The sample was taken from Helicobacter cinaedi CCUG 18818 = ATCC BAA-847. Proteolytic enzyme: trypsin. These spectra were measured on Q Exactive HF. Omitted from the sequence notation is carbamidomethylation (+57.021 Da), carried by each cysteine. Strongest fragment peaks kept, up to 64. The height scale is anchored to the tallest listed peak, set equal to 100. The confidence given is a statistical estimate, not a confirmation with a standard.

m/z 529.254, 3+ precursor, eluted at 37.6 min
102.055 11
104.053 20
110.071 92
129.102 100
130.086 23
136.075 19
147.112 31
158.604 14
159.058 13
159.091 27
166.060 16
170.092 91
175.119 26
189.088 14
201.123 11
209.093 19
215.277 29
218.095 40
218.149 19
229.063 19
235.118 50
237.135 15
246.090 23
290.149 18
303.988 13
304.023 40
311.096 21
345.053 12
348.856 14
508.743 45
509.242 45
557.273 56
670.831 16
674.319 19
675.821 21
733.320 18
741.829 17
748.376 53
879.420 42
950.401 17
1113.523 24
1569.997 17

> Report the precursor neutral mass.
Applying (m/z − 1.00728) × 3 yields 1584.740 Da.

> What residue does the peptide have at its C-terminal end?
Lysine, K.

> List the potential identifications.
- NMLNPHMSAEDKAK (prob. 99%)

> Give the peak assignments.
mz,ion
147.112,y1
218.149,y2
748.376,y7
879.420,y8
508.743,y9(2+)
1113.523,y10
557.273,y10(2+)
670.831,y12(2+)
246.090,b2
129.102,y1-H2O
130.086,y1-NH3
201.123,y2-NH3
229.063,b2-NH3
218.095,a2
235.118,int. PH
102.055,immonium E
104.053,immonium M
110.071,immonium H
509.242,y9(2+) isotope

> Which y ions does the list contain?
y1, y2, y7, y8, y9, y10 and y12.